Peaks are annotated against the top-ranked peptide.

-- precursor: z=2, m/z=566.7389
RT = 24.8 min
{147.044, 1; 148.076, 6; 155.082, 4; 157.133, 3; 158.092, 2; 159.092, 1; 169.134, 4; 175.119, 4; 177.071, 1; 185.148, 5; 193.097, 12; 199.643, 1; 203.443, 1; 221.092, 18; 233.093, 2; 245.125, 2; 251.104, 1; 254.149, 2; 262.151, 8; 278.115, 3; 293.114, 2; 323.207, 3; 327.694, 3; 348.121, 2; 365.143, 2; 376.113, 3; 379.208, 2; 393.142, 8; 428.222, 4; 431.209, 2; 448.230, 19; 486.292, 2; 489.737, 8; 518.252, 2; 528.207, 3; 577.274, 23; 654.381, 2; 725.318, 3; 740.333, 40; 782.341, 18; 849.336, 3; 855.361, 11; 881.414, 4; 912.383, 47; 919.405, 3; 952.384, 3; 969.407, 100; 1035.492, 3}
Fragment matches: 175.12 y1 +R | 262.15 y2 +S | 448.23 y3 +W | 577.27 y4 +E | 740.33 y5 +Y | 855.36 y6 +D | 912.38 y7 +G | 969.41 y8 +G | 221.09 b2 +YG | 278.12 b3 +G | 393.14 b4 +D | 158.09 y1-NH3 | 245.13 y2-NH3 | 431.21 y3-NH3 | 952.38 y8-NH3 | 193.10 a2 | 365.14 a4 | 293.11 int(YE) | 159.09 immonium W
Putative peptide: YGGDYEWSR
Assignment confidence: 99%
Alternatives: none found
Elemental formula: C51H65N13O17; Share of listed intensity explained: 75%; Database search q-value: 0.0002

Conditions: Biological source: Arabidopsis thaliana. Recorded for this sample: material: cell suspension culture; extract: GSrhino affinity purification, on-bead digest. Digestion enzyme: trypsin. Acquisition instrument: Q Exactive.